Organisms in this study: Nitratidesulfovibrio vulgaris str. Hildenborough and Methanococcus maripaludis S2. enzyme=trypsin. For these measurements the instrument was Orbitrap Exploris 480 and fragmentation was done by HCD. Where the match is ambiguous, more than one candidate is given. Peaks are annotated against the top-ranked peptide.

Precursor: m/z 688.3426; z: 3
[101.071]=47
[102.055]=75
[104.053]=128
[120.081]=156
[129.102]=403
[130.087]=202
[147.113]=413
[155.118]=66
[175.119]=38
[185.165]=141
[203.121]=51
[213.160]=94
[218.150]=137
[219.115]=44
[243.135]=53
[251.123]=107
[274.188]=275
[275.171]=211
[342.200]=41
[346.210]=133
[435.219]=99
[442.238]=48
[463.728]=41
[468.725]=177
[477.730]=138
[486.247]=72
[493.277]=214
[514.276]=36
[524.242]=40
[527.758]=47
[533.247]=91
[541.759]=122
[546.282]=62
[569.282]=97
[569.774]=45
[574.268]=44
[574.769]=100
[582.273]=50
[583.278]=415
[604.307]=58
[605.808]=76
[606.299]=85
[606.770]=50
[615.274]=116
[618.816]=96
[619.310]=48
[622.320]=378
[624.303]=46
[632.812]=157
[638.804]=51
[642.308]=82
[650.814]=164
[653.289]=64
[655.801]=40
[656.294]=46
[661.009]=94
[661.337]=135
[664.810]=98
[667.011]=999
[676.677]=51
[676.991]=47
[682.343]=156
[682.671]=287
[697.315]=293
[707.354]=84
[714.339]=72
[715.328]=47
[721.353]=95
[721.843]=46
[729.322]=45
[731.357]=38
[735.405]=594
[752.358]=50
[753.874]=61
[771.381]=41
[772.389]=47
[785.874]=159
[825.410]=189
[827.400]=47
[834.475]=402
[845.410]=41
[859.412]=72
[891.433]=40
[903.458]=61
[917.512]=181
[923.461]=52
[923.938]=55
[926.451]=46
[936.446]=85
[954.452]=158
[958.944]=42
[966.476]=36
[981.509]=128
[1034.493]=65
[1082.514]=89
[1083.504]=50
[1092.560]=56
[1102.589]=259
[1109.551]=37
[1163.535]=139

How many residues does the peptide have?
The peptide is 17 residues long.

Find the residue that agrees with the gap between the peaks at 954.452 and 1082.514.
For a gap of 128.062, the match is glutamine (Q), with residue mass 128.059.

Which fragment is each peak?
101.07,imm. Q
102.06,imm. E
104.05,imm. M
120.08,imm. F
129.10,y(1)-18
130.09,y(1)-17
147.11,y(1)
185.17,internal VI-28
213.16,internal VI
218.15,y(2)
219.12,internal FA
243.14,internal IE
251.12,a(2)
275.17,y(3)
342.20,internal VIE
346.21,y(4)
435.22,b(3)
468.73,b(7)-18^2
477.73,b(7)^2
493.28,y(5)
533.25,b(8)-17^2
541.76,b(8)^2
546.28,y(10)-18^2
604.31,y(6)-18
606.77,b(9)-17^2
615.27,b(9)^2
622.32,y(6)
655.80,b(10)-18^2
656.29,b(10)-17^2
664.81,b(10)^2
667.01,precursor-64^3
682.34,precursor-18^3
682.67,precursor-17^3
697.32,b(5)
721.35,b(11)^2
735.41,y(7)
785.87,b(12)^2
825.41,b(6)
834.48,y(8)
859.41,b(13)^2
917.51,y(9)-64
926.45,a(7)
936.45,b(7)-18
954.45,b(7)
981.51,y(9)
1082.51,b(8)

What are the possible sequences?
MFRFDKEQM(ox)VIEFAGAK
Confidence in the match: confident

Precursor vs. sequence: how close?
The deviation from the calculated m/z of 688.3411 is +2.1 ppm.

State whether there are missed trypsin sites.
After R3 and K6; 2 in total.

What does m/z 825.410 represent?
Peak at m/z 825.410, assigned b(6): the first 6 residues (MFRFDK), charge 1+.